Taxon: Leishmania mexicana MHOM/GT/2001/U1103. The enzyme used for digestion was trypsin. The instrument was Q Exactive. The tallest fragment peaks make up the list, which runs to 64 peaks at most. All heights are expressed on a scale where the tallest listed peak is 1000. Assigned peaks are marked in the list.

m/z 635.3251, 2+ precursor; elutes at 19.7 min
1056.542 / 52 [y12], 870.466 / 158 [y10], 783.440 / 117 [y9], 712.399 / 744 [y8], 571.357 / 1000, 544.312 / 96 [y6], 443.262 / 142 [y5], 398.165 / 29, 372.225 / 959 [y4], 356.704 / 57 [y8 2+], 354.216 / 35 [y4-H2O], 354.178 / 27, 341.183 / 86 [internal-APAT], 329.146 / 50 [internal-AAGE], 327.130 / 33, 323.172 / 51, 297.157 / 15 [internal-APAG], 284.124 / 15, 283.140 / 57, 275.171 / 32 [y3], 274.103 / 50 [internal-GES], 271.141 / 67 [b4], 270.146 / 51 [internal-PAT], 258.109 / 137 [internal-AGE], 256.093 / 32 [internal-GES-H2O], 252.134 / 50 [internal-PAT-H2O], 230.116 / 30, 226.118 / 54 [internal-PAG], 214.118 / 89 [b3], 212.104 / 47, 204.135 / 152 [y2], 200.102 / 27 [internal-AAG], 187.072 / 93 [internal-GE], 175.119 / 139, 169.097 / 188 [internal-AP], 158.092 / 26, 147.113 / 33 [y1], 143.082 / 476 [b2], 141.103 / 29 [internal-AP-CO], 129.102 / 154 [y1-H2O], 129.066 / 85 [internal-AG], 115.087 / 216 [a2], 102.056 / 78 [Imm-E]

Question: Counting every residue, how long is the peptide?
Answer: Length: 15 residues.

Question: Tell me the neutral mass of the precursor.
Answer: 1268.636 Da, calculated as (m/z − 1.00728) × 2.

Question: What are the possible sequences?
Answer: AAAGESAPATAPAGK 0.99

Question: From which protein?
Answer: Elongation of fatty acids protein (LMXM_14_0660, E9APR1), residues 267 to 281.

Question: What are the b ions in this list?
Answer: b2, b3 and b4.

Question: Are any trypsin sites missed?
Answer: No site was missed.

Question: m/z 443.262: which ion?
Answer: The peak at m/z 443.262 is the ion y5, which here means the last 5 residues (APAGK), charge 1+.